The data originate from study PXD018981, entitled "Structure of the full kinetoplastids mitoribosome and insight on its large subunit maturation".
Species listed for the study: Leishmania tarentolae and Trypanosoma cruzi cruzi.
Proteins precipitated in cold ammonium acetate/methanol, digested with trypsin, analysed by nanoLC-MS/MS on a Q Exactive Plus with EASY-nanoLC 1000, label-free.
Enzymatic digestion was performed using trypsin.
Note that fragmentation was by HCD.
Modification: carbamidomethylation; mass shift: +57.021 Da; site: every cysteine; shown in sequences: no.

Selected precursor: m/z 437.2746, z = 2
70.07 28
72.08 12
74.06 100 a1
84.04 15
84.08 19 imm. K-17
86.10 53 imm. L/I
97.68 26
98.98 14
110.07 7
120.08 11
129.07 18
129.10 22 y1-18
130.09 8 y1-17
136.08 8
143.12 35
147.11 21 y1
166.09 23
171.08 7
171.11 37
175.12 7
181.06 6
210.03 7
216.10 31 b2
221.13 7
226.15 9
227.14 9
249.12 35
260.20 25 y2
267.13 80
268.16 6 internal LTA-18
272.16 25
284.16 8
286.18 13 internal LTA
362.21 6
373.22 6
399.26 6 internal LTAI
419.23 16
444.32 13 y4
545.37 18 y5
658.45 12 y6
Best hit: TNLTAILK
Assignment confidence: 99%
Alternative assignments: none
Modified residues: none | Elemental formula: C39H72N10O12 | Theoretical neutral mass: 872.5331 Da | Explained intensity: 43% | Protein: Uncharacterized protein (LtaPh_1415400, A0A640KCN8) | Neutral mass: 872.535 Da | Residues whose order the peaks leave open: T1-N2, A5-I6